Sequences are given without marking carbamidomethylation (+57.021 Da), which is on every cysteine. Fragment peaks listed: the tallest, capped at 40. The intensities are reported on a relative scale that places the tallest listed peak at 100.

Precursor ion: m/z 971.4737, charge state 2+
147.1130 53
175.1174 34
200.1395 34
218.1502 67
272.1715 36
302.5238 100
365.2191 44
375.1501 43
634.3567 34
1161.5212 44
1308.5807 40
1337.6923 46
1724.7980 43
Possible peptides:
#1 STGEVMGIDRDFPTAFAK, tentative
#2 STGEVMGLDRDFPTAFAK, tentative
Annotation (best match): 147.1130 (y1 +K), 218.1502 (y2 +A), 365.2191 (y3 +F), 634.3567 (y6 +PTA), 1337.6923 (y12), 375.1501 (b4), 1161.5212 (b11), 1308.5807 (b12 +F), 1724.7980 (b16), 200.1395 (y2-H2O)

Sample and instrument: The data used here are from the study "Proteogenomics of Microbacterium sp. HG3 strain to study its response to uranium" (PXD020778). Origin (species): Microbacterium sp. Experimental condition: strain: HG3. The sample was digested using trypsin. The experiment used Q Exactive HF as its mass spectrometer.